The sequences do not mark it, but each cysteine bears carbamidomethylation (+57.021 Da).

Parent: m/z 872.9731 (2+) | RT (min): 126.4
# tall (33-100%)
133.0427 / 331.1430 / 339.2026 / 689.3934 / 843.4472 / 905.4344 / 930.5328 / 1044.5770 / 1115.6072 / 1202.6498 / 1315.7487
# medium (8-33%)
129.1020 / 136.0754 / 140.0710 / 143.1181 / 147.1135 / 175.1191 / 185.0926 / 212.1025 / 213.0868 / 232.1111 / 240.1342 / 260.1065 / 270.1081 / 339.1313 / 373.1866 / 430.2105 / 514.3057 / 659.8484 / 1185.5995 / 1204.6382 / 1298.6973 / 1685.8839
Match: AVCVLSANGAISNVTLR (99%)
Modifications: only the fixed ones | Formula: C73H129N23O24S | Error: +0.9 ppm | Explained intensity: 64% | Backbone bonds with an ion: 8 of 16 | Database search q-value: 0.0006 | Residues the ladder does not order: A1-C3, G9-I11, S12-L16
Explained peaks: 133.0427 [imm(C(cam))], 143.1181 [a2], 175.1191 [y1], 232.1111 [int(VC-CO)], 260.1065 [int(VC)], 331.1430 [b3], 373.1866 [int(CVL)], 430.2105 [b4], 689.3934 [y6], 930.5328 [y9], 1044.5770 [y10], 1115.6072 [y11], 1202.6498 [y12], 1298.6973 [y13-NH3], 1315.7487 [y13]

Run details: For digestion, trypsin was used. The instrument was Q Exactive.